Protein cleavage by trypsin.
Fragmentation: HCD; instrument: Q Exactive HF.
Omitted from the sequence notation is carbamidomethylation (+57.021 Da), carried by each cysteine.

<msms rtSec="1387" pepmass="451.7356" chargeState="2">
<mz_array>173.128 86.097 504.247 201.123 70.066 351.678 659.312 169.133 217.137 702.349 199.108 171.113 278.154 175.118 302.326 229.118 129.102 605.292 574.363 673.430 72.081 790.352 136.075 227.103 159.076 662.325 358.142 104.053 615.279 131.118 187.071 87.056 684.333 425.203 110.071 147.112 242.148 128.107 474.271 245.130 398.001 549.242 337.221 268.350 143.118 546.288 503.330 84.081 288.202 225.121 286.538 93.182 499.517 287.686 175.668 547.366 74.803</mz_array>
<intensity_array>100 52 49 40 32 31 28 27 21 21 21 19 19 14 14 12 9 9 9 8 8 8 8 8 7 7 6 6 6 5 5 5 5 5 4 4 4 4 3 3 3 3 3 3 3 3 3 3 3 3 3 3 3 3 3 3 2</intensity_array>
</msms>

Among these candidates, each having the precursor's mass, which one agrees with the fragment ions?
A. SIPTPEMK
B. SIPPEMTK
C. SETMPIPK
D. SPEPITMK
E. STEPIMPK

It's A: SIPTPEMK.

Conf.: 99%
Ions assigned:
immonium P	70.066
immonium K-NH3	84.081
immonium L/I	86.097
immonium M	104.053
y1-H2O	129.102
y1	147.112
int. PT-CO	171.113
a2	173.128
int. PT	199.108
b2	201.123
int. PE	227.103
y2	278.154
y6²⁺	351.678
int. PEM	358.142
int. PTPE	425.203
y4	504.247
y5	605.292
y6-H2O	684.333
y6	702.349